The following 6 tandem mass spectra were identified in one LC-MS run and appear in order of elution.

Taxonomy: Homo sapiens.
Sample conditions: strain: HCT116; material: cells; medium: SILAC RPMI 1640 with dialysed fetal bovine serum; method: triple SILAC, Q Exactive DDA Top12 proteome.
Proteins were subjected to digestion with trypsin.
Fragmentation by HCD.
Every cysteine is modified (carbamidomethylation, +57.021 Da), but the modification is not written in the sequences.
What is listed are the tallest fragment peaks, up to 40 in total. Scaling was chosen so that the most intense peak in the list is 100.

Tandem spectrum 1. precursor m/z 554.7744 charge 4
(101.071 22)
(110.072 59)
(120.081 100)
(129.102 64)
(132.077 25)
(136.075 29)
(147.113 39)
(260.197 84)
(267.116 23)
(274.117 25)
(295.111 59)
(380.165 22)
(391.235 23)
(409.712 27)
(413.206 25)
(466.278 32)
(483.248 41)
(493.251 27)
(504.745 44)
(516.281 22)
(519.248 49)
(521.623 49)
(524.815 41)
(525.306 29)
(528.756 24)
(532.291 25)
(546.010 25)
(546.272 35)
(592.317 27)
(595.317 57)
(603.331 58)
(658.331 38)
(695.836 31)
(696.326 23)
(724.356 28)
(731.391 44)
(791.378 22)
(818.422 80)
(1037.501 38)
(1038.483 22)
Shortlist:
1. NQHLVSQQKDPDTEEYRK via the M+1 peak (strong)
Backbone bonds with an ion: 11 of 17 | Species: Homo sapiens | Observed mass: 2215.068 Da (M+1 peak)
Assignments: 147.113 (y1 +K); 466.278 (y3 +YR); 595.317 (y4 +E); 724.356 (y5 +E); 413.206 (y6^2+ +T); 1037.501 (y8 +PD); 519.248 (y8^2+); 658.331 (y16^3+); 380.165 (b3 +NQH); 493.251 (b4 +L); 592.317 (b5 +V); 532.291 (b9^2+); 695.836 (b12^2+ +DPD); 129.102 (y1-H2O); 696.326 (y11-NH3^2+); 101.071 (immonium Q); 110.072 (immonium H); 136.075 (immonium Y)

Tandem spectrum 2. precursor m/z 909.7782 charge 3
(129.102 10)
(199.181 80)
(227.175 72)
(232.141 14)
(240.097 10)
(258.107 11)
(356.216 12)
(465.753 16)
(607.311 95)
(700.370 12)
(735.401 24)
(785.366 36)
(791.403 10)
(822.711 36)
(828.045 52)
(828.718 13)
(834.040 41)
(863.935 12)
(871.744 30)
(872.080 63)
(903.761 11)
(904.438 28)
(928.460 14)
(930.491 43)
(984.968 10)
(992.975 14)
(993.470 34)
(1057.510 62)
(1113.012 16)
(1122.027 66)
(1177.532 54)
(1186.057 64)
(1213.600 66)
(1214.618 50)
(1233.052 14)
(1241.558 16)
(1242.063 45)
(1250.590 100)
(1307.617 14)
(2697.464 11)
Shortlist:
1. ILEQEEEEEQAGKPGEPSKKEEGR via the M+1 peak (strong)
Backbone bonds with an ion: 12 of 23 | Species: Homo sapiens | Observed mass: 2726.313 Da (M+1 peak)
Assignments: 232.141 (y2 +GR); 930.491 (y8); 465.753 (y8^2+); 1213.600 (y11 +PGE); 607.311 (y11^2+); 735.401 (y14^2+ +AGK); 863.935 (y16^2+ +EQ); 928.460 (y17^2+ +E); 992.975 (y18^2+ +E); 1057.510 (y19^2+ +E); 1122.027 (y20^2+ +E); 1186.057 (y21^2+ +Q); 1250.590 (y22^2+ +E); 871.744 (y23^3+ +L); 227.175 (b2 +IL); 356.216 (b3 +E); 1113.012 (y20-H2O^2+); 1177.532 (y21-NH3^2+); 1241.558 (y22-H2O^2+); 1242.063 (y22-NH3^2+); 199.181 (a2); 903.761 (precursor-NH3^3+); 240.097 (EQ-H2O internal); 258.107 (EQ internal); 872.080 (y23^3+ isotope); 993.470 (y18^2+ isotope)

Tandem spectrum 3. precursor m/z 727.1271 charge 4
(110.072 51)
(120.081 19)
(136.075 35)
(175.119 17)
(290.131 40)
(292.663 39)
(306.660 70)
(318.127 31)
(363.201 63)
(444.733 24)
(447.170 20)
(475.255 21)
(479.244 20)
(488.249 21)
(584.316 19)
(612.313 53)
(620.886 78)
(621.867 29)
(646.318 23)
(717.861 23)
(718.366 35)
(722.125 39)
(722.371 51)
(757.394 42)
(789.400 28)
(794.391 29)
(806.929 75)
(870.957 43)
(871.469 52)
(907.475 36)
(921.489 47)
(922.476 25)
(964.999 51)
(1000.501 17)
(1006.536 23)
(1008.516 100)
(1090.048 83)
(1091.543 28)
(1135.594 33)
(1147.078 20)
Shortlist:
1. (+42.01)-LGYTHLYSSTQVSVRPLQHTQYER (strong)
Precursor mass error: +9.4 ppm | Backbone bonds with an ion: 8 of 23 | Species: Homo sapiens | Observed mass: 2904.479 Da
Assignments: 175.119 (y1 +R); 757.394 (y12^2+); 806.929 (y13^2+ +V); 870.957 (y14^2+ +Q); 921.489 (y15^2+ +T); 964.999 (y16^2+ +S); 1008.516 (y17^2+ +S); 1090.048 (y18^2+ +Y); 1147.078 (b20-H2O^2+); 110.072 (immonium H); 136.075 (immonium Y)

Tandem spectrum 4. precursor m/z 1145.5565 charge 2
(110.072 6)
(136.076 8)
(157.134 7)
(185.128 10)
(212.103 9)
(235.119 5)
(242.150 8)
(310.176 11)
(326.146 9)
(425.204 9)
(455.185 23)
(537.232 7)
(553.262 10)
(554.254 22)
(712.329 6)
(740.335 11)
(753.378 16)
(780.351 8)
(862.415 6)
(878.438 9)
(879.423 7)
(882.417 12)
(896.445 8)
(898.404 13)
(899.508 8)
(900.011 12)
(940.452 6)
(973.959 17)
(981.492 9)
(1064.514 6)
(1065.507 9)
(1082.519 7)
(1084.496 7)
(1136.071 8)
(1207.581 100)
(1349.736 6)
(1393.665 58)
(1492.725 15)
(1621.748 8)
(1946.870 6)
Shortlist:
1. ALGTPNNEVWPEVESLQDYK via the M+1 peak (strong)
Backbone bonds with an ion: 12 of 19 | Species: Homo sapiens | Observed mass: 2289.098 Da (M+1 peak)
Assignments: 310.176 (y2 +YK); 425.204 (y3 +D); 553.262 (y4 +Q); 753.378 (y6 +SL); 882.417 (y7 +E); 981.492 (y8 +V); 1207.581 (y10 +PE); 1393.665 (y11 +W); 1492.725 (y12 +V); 973.959 (y16^2+); 185.128 (b2 +AL); 242.150 (b3 +G); 896.445 (b9); 1082.519 (b10 +W); 780.351 (b8-NH3); 878.438 (b9-H2O); 879.423 (b9-NH3); 1064.514 (b10-H2O); 1065.507 (b10-NH3); 157.134 (a2); 212.103 (PN internal); 326.146 (PNN internal); 455.185 (PNNE internal); 554.254 (PNNEV internal); 740.335 (PNNEVW internal); 136.076 (immonium Y)

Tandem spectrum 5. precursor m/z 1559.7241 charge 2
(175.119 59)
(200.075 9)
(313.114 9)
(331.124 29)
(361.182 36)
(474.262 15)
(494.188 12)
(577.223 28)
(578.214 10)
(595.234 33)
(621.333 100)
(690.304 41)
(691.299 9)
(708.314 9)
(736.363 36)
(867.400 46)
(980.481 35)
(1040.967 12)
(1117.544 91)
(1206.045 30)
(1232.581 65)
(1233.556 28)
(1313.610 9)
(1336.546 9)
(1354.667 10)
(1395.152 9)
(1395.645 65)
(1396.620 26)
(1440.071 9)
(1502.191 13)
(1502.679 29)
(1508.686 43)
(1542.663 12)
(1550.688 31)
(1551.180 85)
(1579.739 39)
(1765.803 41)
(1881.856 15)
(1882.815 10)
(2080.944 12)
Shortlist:
1. DTNYTLNTDSLDWALYDHLMDFLADR (strong)
Precursor mass error: +10.0 ppm | Backbone bonds with an ion: 18 of 25 | Species: Homo sapiens | Observed mass: 3117.434 Da
Assignments: 175.119 (y1 +R); 361.182 (y3 +AD); 474.262 (y4 +L); 621.333 (y5 +F); 736.363 (y6 +D); 867.400 (y7 +M); 980.481 (y8 +L); 1117.544 (y9 +H); 1232.581 (y10 +D); 1395.645 (y11 +Y); 1579.739 (y13 +AL); 1765.803 (y14 +W); 2080.944 (y17 +SLD); 1206.045 (y20^2+ +NTD); 1502.191 (y25^2+); 331.124 (b3 +DTN); 494.188 (b4 +Y); 595.234 (b5 +T); 708.314 (b6 +L); 313.114 (b3-H2O); 577.223 (b5-H2O); 578.214 (b5-NH3); 690.304 (b6-H2O); 691.299 (b6-NH3); 1336.546 (b12-NH3); 1550.688 (precursor-H2O^2+); 1551.180 (precursor-NH3^2+)

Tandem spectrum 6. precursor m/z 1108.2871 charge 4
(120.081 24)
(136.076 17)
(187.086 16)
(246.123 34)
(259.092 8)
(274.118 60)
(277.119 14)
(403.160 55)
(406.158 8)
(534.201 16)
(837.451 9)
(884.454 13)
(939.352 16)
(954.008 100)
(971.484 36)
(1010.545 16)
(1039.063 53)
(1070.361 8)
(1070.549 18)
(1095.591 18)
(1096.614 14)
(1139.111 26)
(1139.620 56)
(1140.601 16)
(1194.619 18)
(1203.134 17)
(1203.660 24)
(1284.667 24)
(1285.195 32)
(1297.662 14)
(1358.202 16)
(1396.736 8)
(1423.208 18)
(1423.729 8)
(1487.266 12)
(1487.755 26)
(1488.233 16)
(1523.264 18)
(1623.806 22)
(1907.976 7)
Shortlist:
1. SWEMFEEMITTAEEFYQSLGIPYHIVNIVSGSLNHAASK via the M+1 peak (strong)
Backbone bonds with an ion: 19 of 38 | Species: Homo sapiens | Observed mass: 4429.119 Da (M+1 peak)
Assignments: 884.454 (y9); 971.484 (y10 +S); 1070.549 (y11 +V); 1297.662 (y13 +NI); 1396.736 (y14 +V); 954.008 (y18^2+); 1010.545 (y19^2+ +I); 1039.063 (y20^2+ +G); 1095.591 (y21^2+ +L); 1139.111 (y22^2+ +S); 1203.134 (y23^2+ +Q); 1284.667 (y24^2+ +Y); 1358.202 (y25^2+ +F); 1487.266 (y27^2+ +EE); 1623.806 (y30^2+ +TTA); 274.118 (b2 +SW); 403.160 (b3 +E); 534.201 (b4 +M); 939.352 (b7 +FEE); 1194.619 (y23-NH3^2+); 246.123 (a2); 259.092 (EE internal); 277.119 (FE internal); 406.158 (FEE internal); 120.081 (immonium F); 136.076 (immonium Y); 1139.620 (y22^2+ isotope); 1487.755 (y27^2+ isotope)